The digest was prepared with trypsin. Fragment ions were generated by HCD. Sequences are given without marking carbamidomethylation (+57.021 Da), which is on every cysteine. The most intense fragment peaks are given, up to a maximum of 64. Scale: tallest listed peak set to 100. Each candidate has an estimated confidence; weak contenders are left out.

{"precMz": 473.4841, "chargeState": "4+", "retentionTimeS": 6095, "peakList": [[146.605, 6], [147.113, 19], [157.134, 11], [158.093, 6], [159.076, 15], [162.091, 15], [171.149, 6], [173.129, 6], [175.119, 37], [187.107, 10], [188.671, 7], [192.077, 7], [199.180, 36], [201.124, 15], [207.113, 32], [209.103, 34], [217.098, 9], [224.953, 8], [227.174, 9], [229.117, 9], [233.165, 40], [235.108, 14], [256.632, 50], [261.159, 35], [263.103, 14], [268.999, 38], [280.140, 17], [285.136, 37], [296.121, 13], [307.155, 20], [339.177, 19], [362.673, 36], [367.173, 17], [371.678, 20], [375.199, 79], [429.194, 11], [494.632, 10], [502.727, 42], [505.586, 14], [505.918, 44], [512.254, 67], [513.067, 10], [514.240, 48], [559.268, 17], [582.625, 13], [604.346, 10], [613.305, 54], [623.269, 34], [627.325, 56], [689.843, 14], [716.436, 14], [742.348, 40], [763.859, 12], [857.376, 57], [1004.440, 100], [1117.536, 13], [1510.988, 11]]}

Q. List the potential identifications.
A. FSAAHFLIFDETHAER, 99%

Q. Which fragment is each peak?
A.
158.093,y1-NH3
159.076,int. SA
175.119,y1
199.180,int. LI-CO
207.113,a2
209.103,int. AH
217.098,b2-H2O
227.174,int. LI
233.165,int. FL-CO
235.108,b2
256.632,y4(2+)
261.159,int. FL
263.103,int. FD
280.140,int. AAH
285.136,int. HF
307.155,y5(2+)
362.673,y6-H2O(2+)
367.173,int. SAAH
371.678,y6(2+)
375.199,y3
429.194,y7(2+)
502.727,y8(2+)
505.586,y12(3+)
512.254,y4
514.240,b5
559.268,y9(2+)
613.305,y5
742.348,y6
857.376,y7
1004.440,y8
1117.536,y9

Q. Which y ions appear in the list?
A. y1, y3, y4, y5, y6, y7, y8, y9 and y12.

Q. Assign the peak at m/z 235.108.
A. m/z: 235.108 | Ion: b2 | Description: the first 2 residues (FS), charge 1+

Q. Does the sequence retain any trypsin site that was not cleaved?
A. No.